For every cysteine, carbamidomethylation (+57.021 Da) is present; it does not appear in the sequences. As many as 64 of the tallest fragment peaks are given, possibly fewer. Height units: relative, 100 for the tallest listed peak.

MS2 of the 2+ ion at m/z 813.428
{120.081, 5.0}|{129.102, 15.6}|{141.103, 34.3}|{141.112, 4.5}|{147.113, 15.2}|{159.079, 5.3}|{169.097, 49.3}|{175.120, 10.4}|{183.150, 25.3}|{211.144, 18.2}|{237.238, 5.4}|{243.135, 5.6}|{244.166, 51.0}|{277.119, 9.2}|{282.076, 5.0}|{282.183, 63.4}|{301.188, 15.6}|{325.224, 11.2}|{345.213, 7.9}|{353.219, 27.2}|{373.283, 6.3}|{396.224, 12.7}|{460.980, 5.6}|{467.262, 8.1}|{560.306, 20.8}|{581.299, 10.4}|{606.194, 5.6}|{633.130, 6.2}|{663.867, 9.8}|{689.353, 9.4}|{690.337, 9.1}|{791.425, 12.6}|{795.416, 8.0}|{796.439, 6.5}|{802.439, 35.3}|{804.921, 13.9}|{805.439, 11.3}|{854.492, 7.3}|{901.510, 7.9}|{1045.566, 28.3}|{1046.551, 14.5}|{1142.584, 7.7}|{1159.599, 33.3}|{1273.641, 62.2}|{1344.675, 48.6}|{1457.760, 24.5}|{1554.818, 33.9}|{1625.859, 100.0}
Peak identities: 129.102 -> y1-18, 141.103 -> a2, 147.113 -> y1, 169.097 -> b2, 183.150 -> int PL-28, 211.144 -> int PL, 243.135 -> int LE, 244.166 -> y2, 282.183 -> b3, 325.224 -> a4, 345.213 -> y3, 353.219 -> b4, 396.224 -> int PLAN, 467.262 -> b5, 560.306 -> y5, 581.299 -> b6, 689.353 -> y6, 802.439 -> y7, 804.921 -> precursor-17(2+), 901.510 -> y8, 1045.566 -> y10, 1142.584 -> y11-17, 1159.599 -> y11, 1273.641 -> y12, 1344.675 -> y13, 1457.760 -> y14, 1554.818 -> y15, 1625.859 -> precursor
Rank 1: APLANNGSVLEQSTPK
Conf.: almost certain, 99%
Mods: none
Chemical formula: C69H116N20O25
Calculated monoisotopic mass: 1624.8420 Da
Matched intensity: 83%
Cleavages seen: 13 of 15
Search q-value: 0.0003
Neutral mass: 1624.841 Da
Order taken from the database: G7-S8, Q12-S13

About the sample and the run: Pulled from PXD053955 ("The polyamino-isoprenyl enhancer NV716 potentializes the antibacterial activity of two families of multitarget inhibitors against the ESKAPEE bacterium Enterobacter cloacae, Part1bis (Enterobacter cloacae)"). Organism: Enterobacter cloacae. Recorded for this sample: strain: ATCC 23355; material: cell lysate; extract: streptavidin enrichment of click-labelled proteins. Enzymatic digestion was performed using trypsin. Measurements were performed with Q Exactive Plus as the instrument. Charge deconvolution was applied to those fragments whose charge was readable.